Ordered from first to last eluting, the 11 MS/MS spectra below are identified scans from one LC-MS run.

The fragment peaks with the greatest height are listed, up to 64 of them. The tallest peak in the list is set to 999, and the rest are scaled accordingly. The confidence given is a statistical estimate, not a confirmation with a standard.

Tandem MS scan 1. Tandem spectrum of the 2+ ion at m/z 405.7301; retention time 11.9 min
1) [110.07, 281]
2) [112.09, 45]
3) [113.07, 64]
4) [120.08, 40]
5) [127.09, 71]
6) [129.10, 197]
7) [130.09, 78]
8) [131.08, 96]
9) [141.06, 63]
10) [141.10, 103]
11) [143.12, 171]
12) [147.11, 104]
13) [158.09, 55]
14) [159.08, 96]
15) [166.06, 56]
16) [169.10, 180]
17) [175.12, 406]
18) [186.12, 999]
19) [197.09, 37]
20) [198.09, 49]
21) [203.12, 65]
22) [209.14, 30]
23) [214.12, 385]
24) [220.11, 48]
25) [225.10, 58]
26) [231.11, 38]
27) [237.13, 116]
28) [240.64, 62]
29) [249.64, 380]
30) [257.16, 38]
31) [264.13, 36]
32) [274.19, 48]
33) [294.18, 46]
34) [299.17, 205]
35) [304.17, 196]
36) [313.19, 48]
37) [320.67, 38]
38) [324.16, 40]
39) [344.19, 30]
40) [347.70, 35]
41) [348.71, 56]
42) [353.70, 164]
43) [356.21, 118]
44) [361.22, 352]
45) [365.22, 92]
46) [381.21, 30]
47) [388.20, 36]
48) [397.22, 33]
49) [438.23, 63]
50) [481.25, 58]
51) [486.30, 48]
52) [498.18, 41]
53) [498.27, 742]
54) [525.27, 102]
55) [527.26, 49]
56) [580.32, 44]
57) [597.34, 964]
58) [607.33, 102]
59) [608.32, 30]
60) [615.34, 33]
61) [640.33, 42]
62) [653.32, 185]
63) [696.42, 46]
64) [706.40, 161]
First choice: NVVHSVR
Match confidence: 99%
Competing matches: none in contention
Assigned peaks: a2 = 186.12; y5 = 597.34; y4 = 498.27; y1 = 175.12; b2 = 214.12; y4++ = 249.64; y3 = 361.22; immonium H = 110.07; y5++ = 299.17; int. VH = 237.13; y4-H2O++ = 240.64; int. HS = 225.10; y4-NH3 = 481.25; y6++ = 348.71; y1-NH3 = 158.09; b3 = 313.19; y2 = 274.19; y6 = 696.42; immonium R-NH3 = 112.09; y5-NH3 = 580.32; int. VHS = 324.16; y2-NH3 = 257.16; b2-NH3 = 197.09; prec-NH3++ = 397.22; int. VH-CO = 209.14; y3-NH3 = 344.19

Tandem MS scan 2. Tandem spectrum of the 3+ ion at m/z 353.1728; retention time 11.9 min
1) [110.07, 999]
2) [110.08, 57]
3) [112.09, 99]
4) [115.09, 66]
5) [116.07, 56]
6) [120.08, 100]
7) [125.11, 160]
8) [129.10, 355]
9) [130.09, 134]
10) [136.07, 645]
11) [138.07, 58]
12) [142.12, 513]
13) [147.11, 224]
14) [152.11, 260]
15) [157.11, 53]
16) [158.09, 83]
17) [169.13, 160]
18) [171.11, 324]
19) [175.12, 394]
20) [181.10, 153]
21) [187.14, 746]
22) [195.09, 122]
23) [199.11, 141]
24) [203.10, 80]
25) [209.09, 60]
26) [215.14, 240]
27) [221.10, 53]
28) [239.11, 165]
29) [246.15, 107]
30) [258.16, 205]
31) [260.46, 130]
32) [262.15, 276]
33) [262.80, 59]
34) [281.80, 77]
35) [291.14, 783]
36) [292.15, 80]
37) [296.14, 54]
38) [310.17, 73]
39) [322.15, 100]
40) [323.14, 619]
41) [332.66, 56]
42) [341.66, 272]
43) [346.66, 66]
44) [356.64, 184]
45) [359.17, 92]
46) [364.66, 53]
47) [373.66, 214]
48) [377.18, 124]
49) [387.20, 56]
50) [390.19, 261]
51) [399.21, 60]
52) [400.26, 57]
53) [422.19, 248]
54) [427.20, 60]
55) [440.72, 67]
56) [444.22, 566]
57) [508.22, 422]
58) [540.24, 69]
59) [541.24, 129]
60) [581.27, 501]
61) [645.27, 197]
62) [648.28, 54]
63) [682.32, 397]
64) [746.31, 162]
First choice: LTPTHGEM[+15.9949]R
Match confidence: 99%
Competing matches: none in contention
Assigned peaks: immonium H = 110.07; y5-CH4SO++ = 291.14; a2 = 187.14; y5++ = 323.14; y4-CH4SO = 444.22; y5-CH4SO = 581.27; y4 = 508.22; y6-CH4SO = 682.32; y1 = 175.12; y6-CH4SO++ = 341.66; y7-CH4SO++ = 390.19; y7++ = 422.19; b2 = 215.14; y6++ = 373.66; y2-CH4SO = 258.16; y5 = 645.27; y6 = 746.31; y2 = 322.15; immonium R-NH3 = 112.09; y1-NH3 = 158.09; y7+++ = 281.80; y3-CH4SO = 387.20; int. THG = 296.14; y1-H2O = 157.11; y6-H2O++ = 364.66

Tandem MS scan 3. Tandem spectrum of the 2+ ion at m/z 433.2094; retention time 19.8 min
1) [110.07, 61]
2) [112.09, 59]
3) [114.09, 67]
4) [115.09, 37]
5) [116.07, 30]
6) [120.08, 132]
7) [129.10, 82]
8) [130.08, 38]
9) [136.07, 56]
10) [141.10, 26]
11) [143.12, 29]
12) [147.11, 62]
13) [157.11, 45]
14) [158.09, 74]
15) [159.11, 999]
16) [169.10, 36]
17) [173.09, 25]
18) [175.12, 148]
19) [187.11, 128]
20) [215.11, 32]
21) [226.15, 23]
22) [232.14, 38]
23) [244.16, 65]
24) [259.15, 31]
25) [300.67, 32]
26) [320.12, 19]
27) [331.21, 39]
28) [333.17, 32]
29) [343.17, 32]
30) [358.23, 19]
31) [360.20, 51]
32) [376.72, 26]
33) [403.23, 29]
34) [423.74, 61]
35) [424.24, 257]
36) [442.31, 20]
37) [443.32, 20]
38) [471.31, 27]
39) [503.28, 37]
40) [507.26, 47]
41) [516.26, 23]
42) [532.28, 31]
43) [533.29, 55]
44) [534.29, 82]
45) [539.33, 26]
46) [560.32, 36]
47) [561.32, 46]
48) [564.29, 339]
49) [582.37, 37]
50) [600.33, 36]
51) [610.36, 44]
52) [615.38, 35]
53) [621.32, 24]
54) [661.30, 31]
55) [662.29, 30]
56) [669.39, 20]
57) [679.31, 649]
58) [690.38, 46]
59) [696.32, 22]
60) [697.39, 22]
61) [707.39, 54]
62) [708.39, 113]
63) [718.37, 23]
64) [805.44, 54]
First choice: SVDGFQGR
Match confidence: 99%
Competing matches: none in contention
Assigned peaks: a2 = 159.11; y6 = 679.31; y5 = 564.29; y1 = 175.12; immonium F = 120.08; b2 = 187.11; y1-NH3 = 158.09; immonium R-NH3 = 112.09; y3 = 360.20; y4 = 507.26; y1-H2O = 157.11; y2 = 232.14; b2-H2O = 169.10; y3-NH3 = 343.17; y2-NH3 = 215.11; y6-H2O = 661.30; y6-NH3 = 662.29; int. DGF = 320.12
Likely interfering peptide: LTRPAASPAVGEK [z=3] - y1 = 147.11; y3 = 333.17; y5 = 503.28; b5 = 539.33; y6 = 600.33; b6 = 610.36; b7 = 697.39

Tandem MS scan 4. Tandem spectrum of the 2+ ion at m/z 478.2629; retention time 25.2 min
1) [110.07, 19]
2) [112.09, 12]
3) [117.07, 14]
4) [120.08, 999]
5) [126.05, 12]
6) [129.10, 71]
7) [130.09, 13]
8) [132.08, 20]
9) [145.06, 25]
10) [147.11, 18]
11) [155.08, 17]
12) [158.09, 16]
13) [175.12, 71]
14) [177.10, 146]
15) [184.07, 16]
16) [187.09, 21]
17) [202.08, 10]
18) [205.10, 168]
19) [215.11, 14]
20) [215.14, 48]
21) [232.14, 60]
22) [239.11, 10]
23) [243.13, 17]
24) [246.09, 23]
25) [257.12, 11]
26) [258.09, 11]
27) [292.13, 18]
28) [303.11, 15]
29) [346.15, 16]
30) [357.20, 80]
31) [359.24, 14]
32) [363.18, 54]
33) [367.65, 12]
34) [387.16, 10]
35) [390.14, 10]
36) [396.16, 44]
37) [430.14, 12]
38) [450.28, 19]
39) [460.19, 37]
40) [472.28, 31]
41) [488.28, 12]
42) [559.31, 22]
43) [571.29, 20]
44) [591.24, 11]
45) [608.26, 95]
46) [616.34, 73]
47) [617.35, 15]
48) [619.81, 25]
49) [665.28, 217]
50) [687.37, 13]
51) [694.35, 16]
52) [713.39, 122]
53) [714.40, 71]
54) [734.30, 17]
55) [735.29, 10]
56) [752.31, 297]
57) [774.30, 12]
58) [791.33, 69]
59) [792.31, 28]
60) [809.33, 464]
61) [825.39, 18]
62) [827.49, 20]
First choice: IEPGAEALR
Match confidence: 90%
Competing matches: none in contention
Assigned peaks: y7 = 713.39; y7++ = 357.20; y6 = 616.34; y1 = 175.12; a2 = 215.14; y5 = 559.31; b2 = 243.13; y1-NH3 = 158.09; y3 = 359.24; immonium R-NH3 = 112.09; y4 = 488.28

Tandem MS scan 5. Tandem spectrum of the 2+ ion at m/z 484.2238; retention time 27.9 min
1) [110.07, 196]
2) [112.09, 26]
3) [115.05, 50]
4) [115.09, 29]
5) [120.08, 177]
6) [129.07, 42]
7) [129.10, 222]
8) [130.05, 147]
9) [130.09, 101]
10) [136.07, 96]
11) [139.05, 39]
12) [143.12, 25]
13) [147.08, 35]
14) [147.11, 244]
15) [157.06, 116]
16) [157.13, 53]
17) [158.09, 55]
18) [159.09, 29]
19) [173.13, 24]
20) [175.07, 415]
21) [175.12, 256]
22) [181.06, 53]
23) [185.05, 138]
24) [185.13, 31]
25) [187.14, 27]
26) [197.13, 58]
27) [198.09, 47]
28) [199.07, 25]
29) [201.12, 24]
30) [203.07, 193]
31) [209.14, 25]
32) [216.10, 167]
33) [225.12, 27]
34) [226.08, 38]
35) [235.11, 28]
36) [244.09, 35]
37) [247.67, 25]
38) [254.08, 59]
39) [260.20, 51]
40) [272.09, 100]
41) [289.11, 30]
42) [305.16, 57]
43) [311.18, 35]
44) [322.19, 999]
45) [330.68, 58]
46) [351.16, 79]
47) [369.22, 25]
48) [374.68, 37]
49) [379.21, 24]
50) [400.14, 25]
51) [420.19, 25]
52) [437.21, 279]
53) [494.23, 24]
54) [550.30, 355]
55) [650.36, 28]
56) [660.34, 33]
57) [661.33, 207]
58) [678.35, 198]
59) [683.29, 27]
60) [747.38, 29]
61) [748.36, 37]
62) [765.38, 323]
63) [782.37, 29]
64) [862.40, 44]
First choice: DSSQLDFR
Match confidence: 99%
Competing matches: none in contention
Assigned peaks: y2 = 322.19; a2 = 175.07; y4 = 550.30; y6 = 765.38; y3 = 437.21; y1 = 175.12; y5-NH3 = 661.33; y5 = 678.35; b2 = 203.07; immonium F = 120.08; int. SQ = 216.10; b2-H2O = 185.05; b3-H2O = 272.09; y5-H2O++ = 330.68; y2-NH3 = 305.16; y1-NH3 = 158.09; int. SQ-H2O = 198.09; y6-NH3++ = 374.68; y6-NH3 = 748.36; y5-H2O = 660.34; y6-H2O = 747.38; immonium R-NH3 = 112.09; b4-H2O = 400.14; y3-NH3 = 420.19

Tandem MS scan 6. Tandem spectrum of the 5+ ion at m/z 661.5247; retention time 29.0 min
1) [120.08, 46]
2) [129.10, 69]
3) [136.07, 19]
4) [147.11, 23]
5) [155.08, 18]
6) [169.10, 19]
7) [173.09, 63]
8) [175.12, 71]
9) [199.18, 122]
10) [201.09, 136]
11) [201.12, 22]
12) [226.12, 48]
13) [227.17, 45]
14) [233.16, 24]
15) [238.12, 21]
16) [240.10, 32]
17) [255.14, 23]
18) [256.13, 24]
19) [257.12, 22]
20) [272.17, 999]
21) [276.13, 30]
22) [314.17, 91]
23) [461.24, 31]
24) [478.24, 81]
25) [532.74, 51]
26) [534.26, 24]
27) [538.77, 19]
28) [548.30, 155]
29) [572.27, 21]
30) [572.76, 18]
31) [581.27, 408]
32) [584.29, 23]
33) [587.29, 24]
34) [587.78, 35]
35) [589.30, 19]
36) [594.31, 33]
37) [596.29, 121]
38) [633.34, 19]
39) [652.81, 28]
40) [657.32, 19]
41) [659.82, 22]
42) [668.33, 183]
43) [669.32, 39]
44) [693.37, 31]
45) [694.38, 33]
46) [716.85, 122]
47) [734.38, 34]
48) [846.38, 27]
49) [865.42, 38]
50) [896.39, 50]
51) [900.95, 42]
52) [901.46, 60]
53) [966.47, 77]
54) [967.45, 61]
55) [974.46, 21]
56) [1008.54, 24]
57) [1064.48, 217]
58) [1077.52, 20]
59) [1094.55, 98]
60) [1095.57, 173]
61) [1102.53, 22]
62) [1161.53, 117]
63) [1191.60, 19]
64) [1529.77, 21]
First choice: AELFQQEQQSADKPASLPPASQASNHRDPR
Match confidence: 90%
Competing matches: none in contention
Assigned peaks: y2 = 272.17; y12++ = 668.33; b2 = 201.09; y13++ = 716.85; b3 = 314.17; y13+++ = 478.24; y1 = 175.12; a2 = 173.09; y17++ 13C = 901.46; immonium F = 120.08; y17++ = 900.95; b4 = 461.24; int. FQ = 276.13; int. PAS = 256.13; y2-NH3 = 255.14; int. QQ = 257.12; y12-NH3++ = 659.82; int. SL = 201.12; b5-NH3 = 572.27; int. PAS-H2O = 238.12; b8 = 974.46; b5 = 589.30; int. PA = 169.10

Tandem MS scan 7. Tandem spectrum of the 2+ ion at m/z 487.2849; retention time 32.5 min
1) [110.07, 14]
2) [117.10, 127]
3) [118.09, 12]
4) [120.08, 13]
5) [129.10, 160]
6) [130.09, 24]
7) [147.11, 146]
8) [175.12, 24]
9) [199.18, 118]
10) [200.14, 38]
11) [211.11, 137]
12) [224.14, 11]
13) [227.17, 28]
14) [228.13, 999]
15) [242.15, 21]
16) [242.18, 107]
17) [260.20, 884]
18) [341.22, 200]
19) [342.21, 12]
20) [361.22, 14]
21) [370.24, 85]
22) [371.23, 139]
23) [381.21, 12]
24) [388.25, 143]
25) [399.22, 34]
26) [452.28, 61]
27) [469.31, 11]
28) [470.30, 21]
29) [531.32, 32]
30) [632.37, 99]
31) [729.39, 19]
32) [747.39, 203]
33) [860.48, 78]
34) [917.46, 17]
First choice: ILDTGISVR
Match confidence: 99%
Competing matches: none in contention
Assigned peaks: y7 = 747.39; a2 = 199.18; y6 = 632.37; y8 = 860.48; y5 = 531.32; b2 = 227.17; y1 = 175.12; y7-H2O = 729.39; y3 = 361.22

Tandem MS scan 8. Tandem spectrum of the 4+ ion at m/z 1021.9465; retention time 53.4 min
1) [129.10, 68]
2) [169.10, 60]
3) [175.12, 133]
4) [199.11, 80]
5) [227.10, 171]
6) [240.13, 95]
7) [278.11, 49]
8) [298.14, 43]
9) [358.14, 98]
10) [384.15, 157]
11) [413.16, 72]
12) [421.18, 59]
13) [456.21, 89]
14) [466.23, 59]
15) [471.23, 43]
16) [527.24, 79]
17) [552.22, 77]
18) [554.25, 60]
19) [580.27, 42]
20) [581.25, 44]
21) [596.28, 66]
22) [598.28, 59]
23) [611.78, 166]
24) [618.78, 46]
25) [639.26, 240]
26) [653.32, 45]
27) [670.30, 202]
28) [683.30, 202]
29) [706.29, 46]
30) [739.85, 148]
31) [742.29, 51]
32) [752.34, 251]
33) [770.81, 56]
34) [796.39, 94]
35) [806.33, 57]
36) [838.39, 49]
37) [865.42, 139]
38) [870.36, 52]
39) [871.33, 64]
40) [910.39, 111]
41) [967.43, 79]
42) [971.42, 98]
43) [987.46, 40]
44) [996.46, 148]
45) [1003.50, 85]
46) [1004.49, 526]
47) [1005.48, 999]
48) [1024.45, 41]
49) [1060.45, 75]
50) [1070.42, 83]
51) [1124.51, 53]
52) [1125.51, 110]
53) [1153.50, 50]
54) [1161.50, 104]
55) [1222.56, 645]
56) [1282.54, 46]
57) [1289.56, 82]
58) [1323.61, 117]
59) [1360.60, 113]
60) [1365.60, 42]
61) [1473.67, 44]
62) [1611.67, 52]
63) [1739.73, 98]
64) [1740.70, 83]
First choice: KEPDAEPAEGEEEEAQPAATDAPNGDLTPEMILSMMDR
Match confidence: 99%
Competing matches: none in contention
Assigned peaks: y10 = 1222.56; y6 = 752.34; y5 = 639.26; b6 = 670.30; b4-NH3++ = 227.10; y10++ = 611.78; int. PNGD = 384.15; y8 = 996.46; y7 = 865.42; y1 = 175.12; y11 = 1323.61; y9 = 1125.51; b16 = 1739.73; int. PEM = 358.14; b2-H2O = 240.13; int. PAATD = 456.21; int. TP = 199.11; int. PAATDA = 527.24; b9 = 967.43; y4 = 552.22; int. EPDA = 413.16; b3-H2O++ = 169.10; y9-H2O++ = 554.25; int. PNGDLT = 598.28; y3 = 421.18; b15++ = 806.33; b14++ = 770.81; b16++ = 870.36; b15 = 1611.67; b11 = 1153.50; b8 = 838.39; b12 = 1282.54; b13++ = 706.29; int. PDAEPA = 581.25; int. PEMI = 471.23; int. AEP = 298.14; b10 = 1024.45

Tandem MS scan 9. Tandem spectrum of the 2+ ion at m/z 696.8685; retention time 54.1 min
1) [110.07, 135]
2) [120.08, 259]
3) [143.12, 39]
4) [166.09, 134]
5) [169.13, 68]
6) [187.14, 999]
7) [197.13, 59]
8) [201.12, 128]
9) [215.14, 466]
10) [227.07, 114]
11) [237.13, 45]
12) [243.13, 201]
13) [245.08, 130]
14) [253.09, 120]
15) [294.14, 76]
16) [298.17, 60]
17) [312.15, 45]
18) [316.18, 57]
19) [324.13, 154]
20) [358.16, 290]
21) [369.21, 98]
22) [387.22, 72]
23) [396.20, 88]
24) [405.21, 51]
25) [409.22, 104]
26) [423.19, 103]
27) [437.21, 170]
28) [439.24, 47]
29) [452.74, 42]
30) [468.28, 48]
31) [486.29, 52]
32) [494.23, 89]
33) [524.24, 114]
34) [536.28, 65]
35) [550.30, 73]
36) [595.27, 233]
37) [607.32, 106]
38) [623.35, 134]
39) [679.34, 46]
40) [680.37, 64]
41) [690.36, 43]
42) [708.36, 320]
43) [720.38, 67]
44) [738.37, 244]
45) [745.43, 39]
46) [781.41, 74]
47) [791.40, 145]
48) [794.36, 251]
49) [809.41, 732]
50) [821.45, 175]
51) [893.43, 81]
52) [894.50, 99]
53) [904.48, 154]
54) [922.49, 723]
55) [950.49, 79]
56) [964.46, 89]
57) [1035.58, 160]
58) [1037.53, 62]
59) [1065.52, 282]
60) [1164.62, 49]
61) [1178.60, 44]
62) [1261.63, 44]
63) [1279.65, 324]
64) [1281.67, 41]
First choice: LEDIPAFFELAK
Match confidence: 90%
Competing matches: none in contention
Assigned peaks: y8 = 922.49; a2 = 215.14; y11 = 1279.65; b3 = 358.16; immonium F = 120.08; b2 = 243.13; y9 = 1035.58; y8-H2O = 904.48; y2-NH3 = 201.12; y11-H2O = 1261.63; y8-H2O++ = 452.74

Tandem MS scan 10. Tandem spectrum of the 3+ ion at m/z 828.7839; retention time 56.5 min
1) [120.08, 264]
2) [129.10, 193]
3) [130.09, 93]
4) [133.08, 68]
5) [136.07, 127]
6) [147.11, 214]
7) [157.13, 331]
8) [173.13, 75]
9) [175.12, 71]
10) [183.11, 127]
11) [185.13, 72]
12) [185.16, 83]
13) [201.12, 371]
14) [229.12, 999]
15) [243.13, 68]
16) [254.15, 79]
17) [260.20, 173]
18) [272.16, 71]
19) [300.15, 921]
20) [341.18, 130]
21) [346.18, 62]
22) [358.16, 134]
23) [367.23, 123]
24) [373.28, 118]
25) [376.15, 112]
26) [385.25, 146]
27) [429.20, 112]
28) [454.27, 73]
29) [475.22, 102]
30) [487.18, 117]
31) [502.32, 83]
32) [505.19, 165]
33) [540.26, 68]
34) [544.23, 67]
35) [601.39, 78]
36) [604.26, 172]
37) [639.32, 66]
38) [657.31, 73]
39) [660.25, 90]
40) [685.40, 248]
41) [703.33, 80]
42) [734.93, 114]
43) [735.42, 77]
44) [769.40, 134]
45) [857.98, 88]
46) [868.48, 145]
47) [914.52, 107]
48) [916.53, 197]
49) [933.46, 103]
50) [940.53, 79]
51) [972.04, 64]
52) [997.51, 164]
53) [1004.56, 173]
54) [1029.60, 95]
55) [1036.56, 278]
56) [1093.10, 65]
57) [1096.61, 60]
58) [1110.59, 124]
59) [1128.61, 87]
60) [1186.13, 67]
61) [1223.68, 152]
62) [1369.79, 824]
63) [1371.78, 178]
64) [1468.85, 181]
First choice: LDAIEDLM[+15.9949]VVPDKISEVVELLK
Match confidence: 99%
Competing matches: none in contention
Assigned peaks: b2 = 229.12; b3 = 300.15; y12 = 1369.79; a2 = 201.12; int. AI-CO = 157.13; y18++ = 1036.56; y12++ = 685.40; y1 = 147.11; y8 = 916.53; y1-H2O = 129.10; y13 = 1468.85; y2 = 260.20; y18-CH4SO++ = 1004.56; int. EDLM[+15.9949] = 505.19; int. IED = 358.16; int. PDK = 341.18; y3 = 373.28; y13++ = 734.93; int. DLM[+15.9949] = 376.15; int. DAIE = 429.20; y16++ = 914.52; int. DLM[+15.9949]V = 475.22; y9 = 1029.60; y1-NH3 = 130.09; y15++ = 857.98; y20++ = 1128.61; y4 = 502.32; y5 = 601.39; int. PDKI = 454.27; b6 = 657.31; int. AI = 185.13; a3 = 272.16; int. IE = 243.13; y21++ = 1186.13; y19++ = 1093.10; y17++ = 972.04; int. M[+15.9949]VV = 346.18

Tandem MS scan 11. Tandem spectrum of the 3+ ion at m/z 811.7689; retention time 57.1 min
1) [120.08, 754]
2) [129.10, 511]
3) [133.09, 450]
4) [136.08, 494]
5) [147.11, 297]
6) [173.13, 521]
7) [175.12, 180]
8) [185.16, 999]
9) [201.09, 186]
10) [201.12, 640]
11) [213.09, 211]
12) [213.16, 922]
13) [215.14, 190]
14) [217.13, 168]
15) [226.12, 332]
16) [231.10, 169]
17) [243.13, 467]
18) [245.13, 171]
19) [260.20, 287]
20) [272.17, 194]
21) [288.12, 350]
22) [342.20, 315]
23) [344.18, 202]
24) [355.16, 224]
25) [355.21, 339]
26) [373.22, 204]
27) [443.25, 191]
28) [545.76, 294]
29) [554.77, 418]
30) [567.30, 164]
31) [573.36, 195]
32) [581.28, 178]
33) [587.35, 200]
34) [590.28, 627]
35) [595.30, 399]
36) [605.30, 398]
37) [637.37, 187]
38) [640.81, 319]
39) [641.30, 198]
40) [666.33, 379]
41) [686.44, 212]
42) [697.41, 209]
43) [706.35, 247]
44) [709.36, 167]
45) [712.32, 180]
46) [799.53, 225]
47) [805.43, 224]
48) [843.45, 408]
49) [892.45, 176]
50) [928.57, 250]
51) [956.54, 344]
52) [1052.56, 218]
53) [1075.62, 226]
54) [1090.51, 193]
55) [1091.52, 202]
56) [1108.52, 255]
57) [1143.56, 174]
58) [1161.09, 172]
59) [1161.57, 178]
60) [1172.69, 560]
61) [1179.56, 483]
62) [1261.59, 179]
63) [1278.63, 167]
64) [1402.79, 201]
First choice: LSMSQLNEKETPFELIEALLK
Match confidence: 90%
Competing matches: none in contention
Assigned peaks: immonium F = 120.08; b2 = 201.12; y10 = 1172.69; a2 = 173.13; y1-H2O = 129.10; y1 = 147.11; y2 = 260.20; y8 = 928.57; y9 = 1075.62; y7 = 799.53; y6 = 686.44; y12 = 1402.79; y5 = 573.36; y11++ = 637.37; b11 = 1261.59

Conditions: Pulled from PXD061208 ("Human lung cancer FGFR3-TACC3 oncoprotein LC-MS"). This one is from Homo sapiens. Experimental condition: strain: A549; material: cell lysate immunoprecipitate; extract: anti-FLAG immunoprecipitation. Peptides were produced with trypsin as the protease. Fragmentation by HCD; spectra measured on Orbitrap Exploris 480.